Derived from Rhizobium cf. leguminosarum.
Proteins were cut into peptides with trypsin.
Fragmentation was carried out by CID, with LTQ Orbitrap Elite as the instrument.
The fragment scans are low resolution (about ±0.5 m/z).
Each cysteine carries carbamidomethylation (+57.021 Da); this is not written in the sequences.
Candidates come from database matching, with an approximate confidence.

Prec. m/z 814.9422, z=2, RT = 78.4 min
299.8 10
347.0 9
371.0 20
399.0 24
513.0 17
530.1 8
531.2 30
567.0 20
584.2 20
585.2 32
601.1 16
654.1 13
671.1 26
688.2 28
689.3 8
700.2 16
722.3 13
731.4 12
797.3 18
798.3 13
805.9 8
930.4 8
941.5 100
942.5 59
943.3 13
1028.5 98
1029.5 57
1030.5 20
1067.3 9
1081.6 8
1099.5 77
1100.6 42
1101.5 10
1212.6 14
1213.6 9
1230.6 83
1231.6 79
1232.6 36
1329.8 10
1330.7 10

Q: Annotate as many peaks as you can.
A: y3 +ATR at 347.0, y5 +AL at 531.2, y7 +TV at 731.4, y9 +PL at 941.5, y10 +S at 1028.5, y11 +A at 1099.5, y12 +M at 1230.6, y13 +V at 1329.8, y14(2+) +N at 722.3, b4 at 399.0, b5 +M at 530.1, b6 +A at 601.1, b7 +S at 688.2, y12-18 at 1212.6, b5-17 at 513.0, b6-17 at 584.2, b7-17 at 671.1, a4 at 371.0, precursor-18(2+) at 805.9, b7 M+1 at 689.3, y9 M+1 at 942.5, y10 M+1 at 1029.5, y11 M+1 at 1100.6, y12-18 M+1 at 1213.6, y12 M+1 at 1231.6

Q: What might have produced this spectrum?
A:
#1 ANNVMASPLTVALATR - 99%

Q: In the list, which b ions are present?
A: b4, b5, b6 and b7.

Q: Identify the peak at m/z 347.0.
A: What appears at m/z 347.0 is y3, namely the last 3 residues (ATR), charge 1+.

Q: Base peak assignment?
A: The ion y9 accounts for m/z 941.5: the last 9 residues (PLTVALATR), charge 1+.

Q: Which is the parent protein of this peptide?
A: GntR family transcriptional regulator (A4U53_13085, A0A179BYK3, Rhizobium leguminosarum), residues 334 to 349; number of other genes with the same peptide: 17.